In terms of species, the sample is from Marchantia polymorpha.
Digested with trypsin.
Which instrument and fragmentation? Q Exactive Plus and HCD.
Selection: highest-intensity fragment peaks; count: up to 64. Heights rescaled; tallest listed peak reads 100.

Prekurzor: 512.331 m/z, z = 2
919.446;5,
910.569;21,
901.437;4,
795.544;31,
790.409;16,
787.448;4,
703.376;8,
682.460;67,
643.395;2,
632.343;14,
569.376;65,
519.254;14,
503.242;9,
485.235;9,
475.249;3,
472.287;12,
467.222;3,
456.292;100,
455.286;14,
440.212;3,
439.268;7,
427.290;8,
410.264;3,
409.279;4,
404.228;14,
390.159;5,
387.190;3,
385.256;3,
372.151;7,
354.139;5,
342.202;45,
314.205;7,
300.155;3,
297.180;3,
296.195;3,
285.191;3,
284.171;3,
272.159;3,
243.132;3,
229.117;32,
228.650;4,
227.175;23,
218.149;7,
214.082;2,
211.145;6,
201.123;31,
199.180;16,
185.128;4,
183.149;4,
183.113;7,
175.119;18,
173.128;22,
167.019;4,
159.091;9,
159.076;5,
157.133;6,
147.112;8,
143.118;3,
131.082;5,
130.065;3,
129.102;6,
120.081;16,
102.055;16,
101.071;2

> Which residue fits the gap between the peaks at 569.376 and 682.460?
The gap comes to 113.084. The residue that fits is leucine or isoleucine (L/I), residue mass 113.084.

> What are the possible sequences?
LDILLPIAR
Match confidence: secure

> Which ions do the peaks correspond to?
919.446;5 unassigned,
910.569;21 y8,
901.437;4 unassigned,
795.544;31 y7,
790.409;16 unassigned,
787.448;4 unassigned,
703.376;8 unassigned,
682.460;67 y6,
643.395;2 unassigned,
632.343;14 unassigned,
569.376;65 y5,
519.254;14 unassigned,
503.242;9 unassigned,
485.235;9 unassigned,
475.249;3 unassigned,
472.287;12 unassigned,
467.222;3 unassigned,
456.292;100 y4,
455.286;14 b4,
440.212;3 unassigned,
439.268;7 y4-NH3,
427.290;8 a4,
410.264;3 unassigned,
409.279;4 unassigned,
404.228;14 unassigned,
390.159;5 unassigned,
387.190;3 unassigned,
385.256;3 unassigned,
372.151;7 unassigned,
354.139;5 unassigned,
342.202;45 b3,
314.205;7 a3,
300.155;3 unassigned,
297.180;3 unassigned,
296.195;3 unassigned,
285.191;3 y5++,
284.171;3 unassigned,
272.159;3 unassigned,
243.132;3 unassigned,
229.117;32 b2,
228.650;4 y4++,
227.175;23 internal IL,
218.149;7 unassigned,
214.082;2 unassigned,
211.145;6 internal LP,
201.123;31 a2,
199.180;16 internal IL-CO,
185.128;4 internal IA,
183.149;4 internal LP-CO,
183.113;7 unassigned,
175.119;18 y1,
173.128;22 unassigned,
167.019;4 unassigned,
159.091;9 unassigned,
159.076;5 unassigned,
157.133;6 internal IA-CO,
147.112;8 unassigned,
143.118;3 unassigned,
131.082;5 unassigned,
130.065;3 unassigned,
129.102;6 unassigned,
120.081;16 unassigned,
102.055;16 unassigned,
101.071;2 unassigned
Likely interfering peptide: LSGSSALESALDWAK, charge 3, m/z 512.26; its peaks: 147.112 y1, 218.149 y2, 404.228 y3, 503.242 b6, 519.254 y4, 632.343 y5, 703.376 y6, 790.409 y7, 919.446 y8